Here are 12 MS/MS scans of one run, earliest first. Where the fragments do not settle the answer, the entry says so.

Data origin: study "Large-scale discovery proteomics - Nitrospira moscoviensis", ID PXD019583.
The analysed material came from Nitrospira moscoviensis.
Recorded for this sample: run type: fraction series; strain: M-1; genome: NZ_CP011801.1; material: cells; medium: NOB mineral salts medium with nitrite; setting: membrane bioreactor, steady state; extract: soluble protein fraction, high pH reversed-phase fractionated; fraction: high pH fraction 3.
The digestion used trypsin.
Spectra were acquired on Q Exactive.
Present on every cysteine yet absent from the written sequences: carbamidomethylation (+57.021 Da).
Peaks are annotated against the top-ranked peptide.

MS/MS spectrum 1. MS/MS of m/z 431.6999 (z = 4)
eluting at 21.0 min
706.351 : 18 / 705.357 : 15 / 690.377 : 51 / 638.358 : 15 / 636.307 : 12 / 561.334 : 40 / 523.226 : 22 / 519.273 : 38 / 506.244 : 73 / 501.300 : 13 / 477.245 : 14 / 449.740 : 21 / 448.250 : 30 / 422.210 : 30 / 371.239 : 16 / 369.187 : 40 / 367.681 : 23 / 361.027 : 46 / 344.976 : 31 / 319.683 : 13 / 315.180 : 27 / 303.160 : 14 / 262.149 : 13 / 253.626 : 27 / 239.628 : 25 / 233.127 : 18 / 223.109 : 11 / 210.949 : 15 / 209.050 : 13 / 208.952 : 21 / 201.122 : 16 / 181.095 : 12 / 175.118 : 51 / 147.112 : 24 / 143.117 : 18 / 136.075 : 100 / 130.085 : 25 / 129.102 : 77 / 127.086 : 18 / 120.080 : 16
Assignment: not identified
Seems to contain ions of: RPDHVELSVSR, charge 3, m/z 432.23; its peaks: y1 at 175.118, y2 at 262.149, b3 at 369.187, y4 at 448.250, b4 at 506.244, y5 at 561.334, y6 at 690.377

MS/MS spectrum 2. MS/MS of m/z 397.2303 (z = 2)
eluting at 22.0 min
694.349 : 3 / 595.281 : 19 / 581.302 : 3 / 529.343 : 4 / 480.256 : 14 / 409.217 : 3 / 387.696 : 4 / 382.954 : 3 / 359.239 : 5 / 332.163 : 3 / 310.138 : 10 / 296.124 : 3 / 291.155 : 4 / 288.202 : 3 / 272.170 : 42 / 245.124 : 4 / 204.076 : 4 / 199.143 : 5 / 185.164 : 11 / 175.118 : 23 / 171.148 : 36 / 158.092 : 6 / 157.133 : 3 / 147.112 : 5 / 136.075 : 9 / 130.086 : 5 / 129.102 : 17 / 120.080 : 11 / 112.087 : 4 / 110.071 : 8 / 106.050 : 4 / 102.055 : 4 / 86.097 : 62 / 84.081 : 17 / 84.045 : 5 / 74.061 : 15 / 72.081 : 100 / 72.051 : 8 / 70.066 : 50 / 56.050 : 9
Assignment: no confident match

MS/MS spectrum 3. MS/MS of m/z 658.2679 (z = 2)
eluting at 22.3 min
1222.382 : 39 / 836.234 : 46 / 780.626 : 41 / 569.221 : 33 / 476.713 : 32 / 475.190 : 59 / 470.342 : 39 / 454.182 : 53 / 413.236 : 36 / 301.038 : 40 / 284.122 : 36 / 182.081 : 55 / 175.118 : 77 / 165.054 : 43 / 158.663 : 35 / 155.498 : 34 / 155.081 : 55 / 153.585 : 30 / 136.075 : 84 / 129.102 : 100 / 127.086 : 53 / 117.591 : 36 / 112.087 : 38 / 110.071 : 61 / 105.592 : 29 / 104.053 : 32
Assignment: not identified

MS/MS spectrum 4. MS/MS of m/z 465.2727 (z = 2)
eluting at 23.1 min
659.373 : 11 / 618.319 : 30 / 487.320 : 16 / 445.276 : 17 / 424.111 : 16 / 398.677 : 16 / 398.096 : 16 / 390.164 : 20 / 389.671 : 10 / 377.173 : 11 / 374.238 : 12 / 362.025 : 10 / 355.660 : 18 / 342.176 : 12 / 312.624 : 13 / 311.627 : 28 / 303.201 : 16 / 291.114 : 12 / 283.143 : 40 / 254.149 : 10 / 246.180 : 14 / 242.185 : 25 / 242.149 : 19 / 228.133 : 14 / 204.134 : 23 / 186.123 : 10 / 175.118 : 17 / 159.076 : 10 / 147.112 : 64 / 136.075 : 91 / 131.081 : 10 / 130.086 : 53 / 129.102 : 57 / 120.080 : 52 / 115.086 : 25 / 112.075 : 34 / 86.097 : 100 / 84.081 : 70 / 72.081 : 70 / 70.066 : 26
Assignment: unknown

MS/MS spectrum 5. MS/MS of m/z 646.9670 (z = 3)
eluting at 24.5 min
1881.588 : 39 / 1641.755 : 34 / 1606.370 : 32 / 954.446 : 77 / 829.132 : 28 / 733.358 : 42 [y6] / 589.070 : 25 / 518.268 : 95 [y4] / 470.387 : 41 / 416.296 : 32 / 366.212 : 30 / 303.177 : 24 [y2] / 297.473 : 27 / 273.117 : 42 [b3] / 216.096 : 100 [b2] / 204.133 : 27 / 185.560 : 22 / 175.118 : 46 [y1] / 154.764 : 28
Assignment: NTGIMTTTAGSGNSQSQQR
Estimated confidence: 90%

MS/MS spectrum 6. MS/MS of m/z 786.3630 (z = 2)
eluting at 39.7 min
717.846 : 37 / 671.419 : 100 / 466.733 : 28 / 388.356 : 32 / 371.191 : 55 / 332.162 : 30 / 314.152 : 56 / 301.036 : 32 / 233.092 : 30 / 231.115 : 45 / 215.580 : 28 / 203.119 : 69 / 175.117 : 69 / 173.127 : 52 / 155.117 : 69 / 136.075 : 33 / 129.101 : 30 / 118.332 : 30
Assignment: no reliable match

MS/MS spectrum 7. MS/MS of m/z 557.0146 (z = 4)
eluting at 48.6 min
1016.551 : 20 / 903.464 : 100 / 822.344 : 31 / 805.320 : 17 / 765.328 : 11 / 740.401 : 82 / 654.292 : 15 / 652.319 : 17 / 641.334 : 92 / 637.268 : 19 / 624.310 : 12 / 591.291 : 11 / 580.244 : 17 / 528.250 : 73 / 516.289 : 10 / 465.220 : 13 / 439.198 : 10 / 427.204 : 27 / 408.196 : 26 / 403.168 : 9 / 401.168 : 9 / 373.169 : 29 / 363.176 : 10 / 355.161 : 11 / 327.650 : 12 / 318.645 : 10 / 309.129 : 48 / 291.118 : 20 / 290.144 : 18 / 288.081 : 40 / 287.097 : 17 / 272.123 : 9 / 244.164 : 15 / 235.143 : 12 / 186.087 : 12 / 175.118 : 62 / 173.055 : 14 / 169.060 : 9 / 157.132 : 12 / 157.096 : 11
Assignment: no reliable match
Seems to contain ions of: GNHVGDGQGVGDNIYVITHDR, charge 4, m/z 556.52; its peaks: y1 at 175.118, y2 at 290.144, b3 at 309.129, b4 at 408.196, y3 at 427.204, b5 at 465.220, y4 at 528.250, b6 at 580.244, b7 at 637.268, y5 at 641.334, y6 at 740.401, b8 at 765.328, b9 at 822.344, y7 at 903.464, y8 at 1016.551

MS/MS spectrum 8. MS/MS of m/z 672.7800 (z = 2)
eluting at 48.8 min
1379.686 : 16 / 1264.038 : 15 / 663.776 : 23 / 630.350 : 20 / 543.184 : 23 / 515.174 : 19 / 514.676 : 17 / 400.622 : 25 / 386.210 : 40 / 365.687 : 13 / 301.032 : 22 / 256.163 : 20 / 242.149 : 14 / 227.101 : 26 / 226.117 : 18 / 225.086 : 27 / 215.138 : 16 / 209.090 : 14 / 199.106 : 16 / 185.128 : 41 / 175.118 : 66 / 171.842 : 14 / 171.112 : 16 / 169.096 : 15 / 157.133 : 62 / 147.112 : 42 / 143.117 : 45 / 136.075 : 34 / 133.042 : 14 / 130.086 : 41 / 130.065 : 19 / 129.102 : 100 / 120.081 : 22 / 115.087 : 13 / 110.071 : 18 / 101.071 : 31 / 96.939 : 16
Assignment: not identified

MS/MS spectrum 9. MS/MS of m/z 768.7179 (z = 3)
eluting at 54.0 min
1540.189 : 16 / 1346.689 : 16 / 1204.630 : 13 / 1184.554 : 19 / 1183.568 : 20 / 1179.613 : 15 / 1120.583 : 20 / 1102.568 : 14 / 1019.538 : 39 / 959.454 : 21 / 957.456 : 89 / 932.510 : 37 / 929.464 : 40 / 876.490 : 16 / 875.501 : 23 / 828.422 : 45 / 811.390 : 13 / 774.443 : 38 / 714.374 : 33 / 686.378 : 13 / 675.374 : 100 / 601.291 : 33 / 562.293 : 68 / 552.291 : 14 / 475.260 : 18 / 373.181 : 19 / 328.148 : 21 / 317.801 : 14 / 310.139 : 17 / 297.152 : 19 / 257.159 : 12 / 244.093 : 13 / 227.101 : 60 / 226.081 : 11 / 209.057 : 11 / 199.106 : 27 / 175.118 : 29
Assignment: unidentified
Seems to contain ions of: RTDVEINEPETSGTVLSNVSR, charge 3, m/z 768.38; its peaks: y1 at 175.118, b3 at 373.181, y4 at 475.260, y5 at 562.293, b5 at 601.291, y6 at 675.374, b6 at 714.374, y7 at 774.443, b7 at 828.422, y9 at 932.510, y13 at 1346.689

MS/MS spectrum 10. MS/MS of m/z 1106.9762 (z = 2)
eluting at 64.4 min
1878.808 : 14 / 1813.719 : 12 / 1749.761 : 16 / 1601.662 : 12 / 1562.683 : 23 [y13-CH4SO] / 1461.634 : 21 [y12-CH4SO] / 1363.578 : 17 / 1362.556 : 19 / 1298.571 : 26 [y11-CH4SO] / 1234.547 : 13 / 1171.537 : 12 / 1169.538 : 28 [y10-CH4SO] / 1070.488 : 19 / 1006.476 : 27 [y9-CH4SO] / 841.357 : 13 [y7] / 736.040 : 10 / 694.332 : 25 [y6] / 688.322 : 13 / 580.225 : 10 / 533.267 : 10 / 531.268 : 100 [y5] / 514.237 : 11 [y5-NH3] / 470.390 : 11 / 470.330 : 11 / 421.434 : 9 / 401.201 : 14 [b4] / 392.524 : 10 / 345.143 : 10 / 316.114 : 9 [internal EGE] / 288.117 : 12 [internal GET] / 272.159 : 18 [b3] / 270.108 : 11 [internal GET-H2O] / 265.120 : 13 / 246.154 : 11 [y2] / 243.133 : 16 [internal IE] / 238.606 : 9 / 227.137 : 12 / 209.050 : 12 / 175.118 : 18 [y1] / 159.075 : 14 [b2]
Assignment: SAIEGETYEYTQM(+15.99)YPGMAR
Estimated confidence: 99%

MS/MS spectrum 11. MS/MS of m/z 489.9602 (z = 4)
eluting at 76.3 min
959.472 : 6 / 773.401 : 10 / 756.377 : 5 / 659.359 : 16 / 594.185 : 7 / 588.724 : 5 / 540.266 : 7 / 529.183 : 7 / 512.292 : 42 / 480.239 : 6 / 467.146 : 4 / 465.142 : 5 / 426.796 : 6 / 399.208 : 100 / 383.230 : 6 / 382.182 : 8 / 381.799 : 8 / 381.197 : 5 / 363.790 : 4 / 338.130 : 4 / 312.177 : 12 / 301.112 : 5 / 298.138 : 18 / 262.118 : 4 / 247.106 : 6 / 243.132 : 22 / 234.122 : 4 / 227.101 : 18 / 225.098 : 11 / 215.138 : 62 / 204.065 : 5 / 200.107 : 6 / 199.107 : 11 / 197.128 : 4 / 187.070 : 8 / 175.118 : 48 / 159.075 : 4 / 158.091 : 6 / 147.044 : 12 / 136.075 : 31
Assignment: unassigned

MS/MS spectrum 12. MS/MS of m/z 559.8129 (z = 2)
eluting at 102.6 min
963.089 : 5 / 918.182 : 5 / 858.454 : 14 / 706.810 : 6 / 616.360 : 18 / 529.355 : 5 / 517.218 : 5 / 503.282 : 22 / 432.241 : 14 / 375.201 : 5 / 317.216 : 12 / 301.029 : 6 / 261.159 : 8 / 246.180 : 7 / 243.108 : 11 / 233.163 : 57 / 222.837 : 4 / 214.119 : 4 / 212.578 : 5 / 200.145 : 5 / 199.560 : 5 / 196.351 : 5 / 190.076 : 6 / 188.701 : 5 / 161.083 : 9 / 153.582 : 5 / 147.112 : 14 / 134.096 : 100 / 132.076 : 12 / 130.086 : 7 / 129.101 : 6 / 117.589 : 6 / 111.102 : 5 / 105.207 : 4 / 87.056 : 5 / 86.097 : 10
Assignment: none found